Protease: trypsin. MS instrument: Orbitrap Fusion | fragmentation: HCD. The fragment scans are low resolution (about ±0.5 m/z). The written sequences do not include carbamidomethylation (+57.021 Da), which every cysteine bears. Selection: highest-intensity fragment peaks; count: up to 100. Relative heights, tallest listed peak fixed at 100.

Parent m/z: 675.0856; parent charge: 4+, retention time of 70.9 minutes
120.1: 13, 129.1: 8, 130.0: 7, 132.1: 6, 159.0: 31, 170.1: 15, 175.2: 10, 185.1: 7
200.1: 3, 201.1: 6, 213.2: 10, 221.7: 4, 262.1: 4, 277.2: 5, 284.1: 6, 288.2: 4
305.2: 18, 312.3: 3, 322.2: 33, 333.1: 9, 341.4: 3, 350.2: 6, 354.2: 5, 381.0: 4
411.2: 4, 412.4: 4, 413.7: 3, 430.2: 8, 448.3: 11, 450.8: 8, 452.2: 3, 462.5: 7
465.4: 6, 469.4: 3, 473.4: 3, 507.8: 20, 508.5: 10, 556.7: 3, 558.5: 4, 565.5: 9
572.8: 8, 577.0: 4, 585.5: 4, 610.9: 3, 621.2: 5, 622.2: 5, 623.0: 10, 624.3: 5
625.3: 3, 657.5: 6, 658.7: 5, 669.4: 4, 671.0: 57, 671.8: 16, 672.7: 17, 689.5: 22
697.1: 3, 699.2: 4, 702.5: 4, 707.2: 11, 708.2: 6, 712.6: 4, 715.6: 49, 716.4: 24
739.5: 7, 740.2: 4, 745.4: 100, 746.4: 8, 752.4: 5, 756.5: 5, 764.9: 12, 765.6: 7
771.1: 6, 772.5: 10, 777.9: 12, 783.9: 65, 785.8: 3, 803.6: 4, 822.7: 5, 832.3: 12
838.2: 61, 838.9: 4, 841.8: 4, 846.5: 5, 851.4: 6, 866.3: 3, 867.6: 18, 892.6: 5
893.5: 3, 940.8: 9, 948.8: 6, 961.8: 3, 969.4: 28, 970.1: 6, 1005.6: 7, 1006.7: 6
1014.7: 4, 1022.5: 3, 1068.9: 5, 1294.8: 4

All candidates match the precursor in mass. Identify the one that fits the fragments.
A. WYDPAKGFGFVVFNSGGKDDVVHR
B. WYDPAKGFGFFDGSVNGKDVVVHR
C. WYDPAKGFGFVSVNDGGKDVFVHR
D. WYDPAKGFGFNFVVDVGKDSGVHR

WYDPAKGFGFVSVNDGGKDVFVHR, choice C. A count of matched b and y ions gives 21 for A, 23 for B, 29 for C and 22 for D.

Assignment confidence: 99%
Fragment matches: 120.1 -> Imm-F, 159.0 -> Imm-W, 175.2 -> y1, 312.3 -> y2, 322.2 -> a2, 350.2 -> b2, 411.2 -> y3, 507.8 -> y9++, 565.5 -> y10++, 657.5 -> y5, 671.0 -> p-H2O++++, 715.6 -> y13++, 745.4 -> y21+++, 764.9 -> y14++, 772.5 -> y6, 783.9 -> y22+++, 838.2 -> y15++ or y23+++, 940.8 -> y17++, 969.4 -> y18++, 1014.7 -> y9, 1022.5 -> b9